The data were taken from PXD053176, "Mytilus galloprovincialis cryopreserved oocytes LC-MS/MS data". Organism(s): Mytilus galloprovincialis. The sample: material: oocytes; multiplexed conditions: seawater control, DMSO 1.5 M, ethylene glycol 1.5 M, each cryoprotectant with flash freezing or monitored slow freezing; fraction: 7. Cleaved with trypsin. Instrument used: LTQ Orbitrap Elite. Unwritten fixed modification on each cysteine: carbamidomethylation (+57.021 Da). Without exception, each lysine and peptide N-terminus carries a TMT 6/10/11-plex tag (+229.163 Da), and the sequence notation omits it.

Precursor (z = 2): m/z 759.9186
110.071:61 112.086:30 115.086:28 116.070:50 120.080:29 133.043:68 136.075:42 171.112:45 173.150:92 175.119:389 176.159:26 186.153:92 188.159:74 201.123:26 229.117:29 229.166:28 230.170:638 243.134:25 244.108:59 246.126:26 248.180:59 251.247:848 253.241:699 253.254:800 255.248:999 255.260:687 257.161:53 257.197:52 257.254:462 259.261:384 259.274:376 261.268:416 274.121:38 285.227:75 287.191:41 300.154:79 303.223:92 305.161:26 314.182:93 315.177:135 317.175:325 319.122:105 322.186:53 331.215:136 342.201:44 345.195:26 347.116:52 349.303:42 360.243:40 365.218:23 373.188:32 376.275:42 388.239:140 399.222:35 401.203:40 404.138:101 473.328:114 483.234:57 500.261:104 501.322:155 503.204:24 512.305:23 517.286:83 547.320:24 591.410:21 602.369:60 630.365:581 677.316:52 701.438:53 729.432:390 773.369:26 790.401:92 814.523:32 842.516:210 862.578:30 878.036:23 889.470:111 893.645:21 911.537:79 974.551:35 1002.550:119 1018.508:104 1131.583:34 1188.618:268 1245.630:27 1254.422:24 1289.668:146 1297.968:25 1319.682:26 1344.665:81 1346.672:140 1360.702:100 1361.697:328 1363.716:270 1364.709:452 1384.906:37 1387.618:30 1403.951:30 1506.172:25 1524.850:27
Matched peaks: y1 +R (175.119), y4 +WGV (517.286), y5 +C (677.316), y6 +L (790.401), y7 +V (889.470), y8 +E (1018.508), y9 +I (1131.583), b1 +T (331.215), b2 +G (388.239), b3 +I (501.322), b4 +E (630.365), b5 +V (729.432), b6 +L (842.516), b7 +C (1002.550), b8 +W (1188.618), y2-NH3 (257.161), y3-NH3 (314.182), y4-NH3 (500.261), y6-NH3 (773.369), a1 (303.223), a2 (360.243), a3 (473.328), a4 (602.369), a5 (701.438), a6 (814.523), a7 (974.551), int. GIE (300.154), int. IEV (342.201), int. VLC (373.188), int. GIEV (399.222), int. CWG (404.138), int. CWGV (503.204), immonium R-NH3 (112.086), immonium C(cam) (133.043), whole tag (230.170)
Proposed peptides:
  TGIEVLCWGVR: secure
Modified residues: only the fixed ones
Molecular formula: C65[13C]4H112N17[15N]O18S
Error: -0.1 ppm
Matched intensity: 33%
Bonds covered: 9 of 10
Measured neutral mass: 1517.823 Da